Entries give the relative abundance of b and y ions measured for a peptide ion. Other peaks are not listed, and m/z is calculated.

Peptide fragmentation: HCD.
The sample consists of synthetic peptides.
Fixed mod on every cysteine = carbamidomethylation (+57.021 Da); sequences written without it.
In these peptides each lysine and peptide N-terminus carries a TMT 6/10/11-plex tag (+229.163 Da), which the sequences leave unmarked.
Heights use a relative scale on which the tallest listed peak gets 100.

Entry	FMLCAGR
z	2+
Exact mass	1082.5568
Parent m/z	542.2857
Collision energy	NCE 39
Mass,Abundance,annotation
175.119,91,y1
232.140,12,y2
303.178,20,y3
377.239,72,b1
463.208,21,y4
508.279,100,b2
576.292,27,y5
621.363,87,b3
707.333,47,y6
781.394,51,b4
852.431,19,b5
909.452,22,b6

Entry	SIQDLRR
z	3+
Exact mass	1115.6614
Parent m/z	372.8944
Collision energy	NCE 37
Mass,Abundance,annotation
166.114,3,y2²⁺
175.119,58,y1
222.656,100,y3²⁺
280.169,1,y4²⁺
317.202,32,b1
331.220,3,y2
344.198,2,y5²⁺
400.741,3,y6²⁺
430.286,16,b2
444.304,3,y3
558.345,9,b3
559.331,3,y4
673.372,23,b4

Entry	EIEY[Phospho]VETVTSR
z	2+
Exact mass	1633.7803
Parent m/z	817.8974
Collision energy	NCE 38
Mass,Abundance,annotation
175.119,52,y1
262.151,19,y2
359.213,100,b1
363.199,27,y3
462.267,15,y4
472.297,29,b2
563.315,37,y5
601.339,46,b3
692.357,8,y6
791.426,8,y7
844.369,33,b4
943.438,21,b5
1034.455,9,y8
1072.480,20,b6
1163.498,6,y9
1173.528,6,b7
1272.596,2,b8
1276.582,11,y10
1460.676,11,b10

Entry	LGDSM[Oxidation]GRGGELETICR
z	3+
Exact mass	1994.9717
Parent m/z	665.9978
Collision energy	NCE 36
Mass,Abundance,annotation
175.119,62,y1
335.150,12,y2
343.254,18,b1
400.276,8,b2
448.234,10,y3
481.750,5,b7²⁺
515.303,100,b3
549.281,40,y4
595.801,5,y10²⁺
602.335,22,b4
603.293,10,b10²⁺
624.312,20,y11²⁺
659.835,8,b11²⁺
678.324,32,y5
724.356,18,b12²⁺
741.345,22,y13²⁺
749.370,5,b5
774.880,20,b13²⁺
791.408,35,y6
806.392,5,b6
827.370,5,y15²⁺
831.422,5,b14²⁺
911.437,8,b15²⁺
920.451,25,y7
977.472,12,y8
1034.494,48,y9

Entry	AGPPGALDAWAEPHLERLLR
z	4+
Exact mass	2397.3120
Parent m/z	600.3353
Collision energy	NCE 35
Mass,Abundance,annotation
175.119,21,y1
288.203,7,y2
301.207,6,b1
358.229,49,b2
401.287,4,y3
455.282,10,b3
468.791,2,y7²⁺
517.317,65,y8²⁺
557.388,5,y4
581.838,16,y9²⁺
609.356,94,b5
617.357,71,y10²⁺
680.393,100,b6
686.431,2,y5
710.396,66,y11²⁺
745.915,60,y12²⁺
793.477,9,b7
803.428,64,y13²⁺
859.970,12,y14²⁺
895.489,4,y15²⁺
908.504,20,b8
924.000,8,y16²⁺
972.526,6,y17²⁺
979.541,16,b9
1033.626,5,y8

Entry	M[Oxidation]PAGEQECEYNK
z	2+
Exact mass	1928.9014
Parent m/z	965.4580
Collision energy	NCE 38
Mass,Abundance,annotation
376.276,90,y1
377.206,100,b1
490.319,79,y2
545.295,7,b3
653.382,76,y3
731.360,7,b5
777.359,41,y11²⁺
782.425,34,y4
942.455,58,y5
1071.498,35,y6
1199.556,23,y7
1328.599,6,y8
1385.620,20,y9
1456.658,7,y10
1553.710,53,y11

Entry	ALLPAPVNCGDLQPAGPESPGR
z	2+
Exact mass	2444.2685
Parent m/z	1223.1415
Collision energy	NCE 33
Mass,Abundance,annotation
175.119,2,y1
301.207,24,b1
329.193,7,y3
414.291,73,b2
416.225,12,y4
527.375,100,b3
624.428,4,b4
642.321,5,y6
695.465,20,b5
699.342,6,y7
770.379,1,y8
867.432,19,y9
875.912,4,y17²⁺
891.586,2,b7
959.957,5,y19²⁺
995.490,3,y10
1005.629,1,b8
1016.499,2,y20²⁺
1108.575,13,y11
1280.623,2,y13
1337.708,4,b11
1440.654,1,y14
1554.697,1,y15
1578.851,2,b13
1750.818,3,y17
1918.908,4,y19

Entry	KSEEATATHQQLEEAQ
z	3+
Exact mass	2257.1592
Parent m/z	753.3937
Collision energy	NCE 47
Mass,Abundance,annotation
147.076,32,y1
218.114,12,y2
294.218,5,b1²⁺
337.734,3,b2²⁺
402.255,18,b3²⁺
466.776,44,b4²⁺
502.295,49,b5²⁺
552.819,98,b6²⁺
587.428,9,b1
588.337,100,b7²⁺
638.861,80,b8²⁺
674.460,2,b2
707.391,7,b9²⁺
771.420,3,b10²⁺
803.503,6,b3
932.545,9,b4
1003.582,7,b5
1104.630,9,b6
1175.667,10,b7
1276.715,8,b8

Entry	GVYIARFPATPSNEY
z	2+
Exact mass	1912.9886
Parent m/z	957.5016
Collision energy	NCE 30
Mass,Abundance,annotation
182.081,4,y1
287.192,36,b1
311.124,3,y2
386.260,58,b2
425.167,10,y3
512.199,6,y4
518.811,5,b7²⁺
549.323,46,b3
567.337,7,b8²⁺
602.856,18,b9²⁺
609.251,96,y5
653.379,45,b10²⁺
662.407,37,b4
701.906,5,b11²⁺
710.299,15,y6
733.445,18,b5
745.422,24,b12²⁺
802.443,47,b13²⁺
866.965,100,b14²⁺
878.389,21,y8
889.546,18,b6
1025.457,8,y9
1036.614,15,b7
1181.559,5,y10
1204.704,7,b9
1252.596,12,y11
1305.752,23,b10
1365.680,6,y12
1528.743,8,y13

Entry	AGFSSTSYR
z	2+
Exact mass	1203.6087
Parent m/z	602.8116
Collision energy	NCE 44
Mass,Abundance,annotation
175.119,100,y1
301.207,33,b1
338.182,16,y2
358.229,31,b2
425.214,14,y3
505.297,45,b3
526.262,9,y4
592.329,37,b4
613.294,7,y5
679.361,35,b5
700.326,13,y6
780.409,24,b6
847.394,5,y7
867.441,18,b7
904.416,23,y8

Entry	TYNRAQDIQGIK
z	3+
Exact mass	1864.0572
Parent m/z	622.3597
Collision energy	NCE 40
Mass,Abundance,annotation
331.218,17,b1
376.276,64,y1
382.716,11,b4²⁺
482.264,11,b6²⁺
489.360,17,y2
494.281,19,b2
539.778,100,b7²⁺
546.381,60,y3
596.320,9,b8²⁺
608.324,17,b3
629.377,3,y9²⁺
660.349,13,b9²⁺
674.440,31,y4
686.399,3,y10²⁺
688.860,25,b10²⁺
745.402,8,b11²⁺
764.425,2,b4
767.931,5,y11²⁺
787.524,41,y5
835.462,4,b5
902.551,9,y6
963.521,3,b6
1030.609,5,y7
1078.548,23,b7
1101.646,10,y8
1191.632,4,b8
1319.691,5,b9
1376.712,5,b10
1489.796,3,b11

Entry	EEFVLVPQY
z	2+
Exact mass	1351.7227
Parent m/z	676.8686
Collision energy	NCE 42
Mass,Abundance,annotation
182.081,4,y1
310.140,6,y2
359.213,10,b1
407.193,14,y3
488.255,43,b2
635.324,95,b3
734.392,100,b4
847.476,43,b5
946.545,3,b6